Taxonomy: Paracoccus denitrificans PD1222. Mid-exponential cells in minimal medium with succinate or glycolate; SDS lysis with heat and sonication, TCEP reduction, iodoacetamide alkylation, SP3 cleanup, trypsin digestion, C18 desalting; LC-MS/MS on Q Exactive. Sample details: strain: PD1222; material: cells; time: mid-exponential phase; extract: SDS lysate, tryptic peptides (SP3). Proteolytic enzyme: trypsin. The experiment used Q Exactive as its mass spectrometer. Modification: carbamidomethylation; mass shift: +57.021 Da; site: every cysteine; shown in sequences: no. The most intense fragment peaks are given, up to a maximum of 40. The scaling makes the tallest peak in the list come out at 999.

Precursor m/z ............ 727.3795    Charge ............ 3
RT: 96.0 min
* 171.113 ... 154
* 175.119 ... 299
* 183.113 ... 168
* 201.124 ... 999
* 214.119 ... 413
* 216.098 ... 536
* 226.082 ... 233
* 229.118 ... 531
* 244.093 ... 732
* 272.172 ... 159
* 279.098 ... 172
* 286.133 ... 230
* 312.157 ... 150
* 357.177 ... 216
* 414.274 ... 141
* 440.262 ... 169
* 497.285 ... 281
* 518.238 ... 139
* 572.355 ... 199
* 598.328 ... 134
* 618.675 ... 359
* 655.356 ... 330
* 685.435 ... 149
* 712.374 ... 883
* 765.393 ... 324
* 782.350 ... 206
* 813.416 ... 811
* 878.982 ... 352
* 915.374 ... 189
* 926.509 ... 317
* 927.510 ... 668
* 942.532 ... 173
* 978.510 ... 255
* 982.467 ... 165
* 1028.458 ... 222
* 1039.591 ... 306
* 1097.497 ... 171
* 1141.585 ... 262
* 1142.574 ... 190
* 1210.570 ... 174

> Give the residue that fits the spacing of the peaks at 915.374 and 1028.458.
The peaks are 113.084 apart, matching leucine or isoleucine (L/I) with residue mass 113.084.

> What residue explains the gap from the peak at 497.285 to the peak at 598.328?
The gap amounts to 101.043; the matching residue is threonine (T) at residue mass 101.048.

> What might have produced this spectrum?
DLADEQGADLILITGGTGPAPR
Posterior probability: 0.99

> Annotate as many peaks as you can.
- y1, 175.119
- y2, 272.172
- y4, 440.262
- y5, 497.285
- y6, 598.328
- y7, 655.356
- y8, 712.374
- y9, 813.416
- y10, 926.509
- y11, 1039.591
- b2, 229.118
- b9, 915.374
- b10, 1028.458
- a2, 201.124
- internal TGG, 216.098
- internal GAD, 244.093
- internal GADL, 357.177

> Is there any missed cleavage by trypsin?
Zero.

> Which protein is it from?
Molybdopterin adenylyltransferase (Pden_0501, A1AZB9), residues 67 to 88.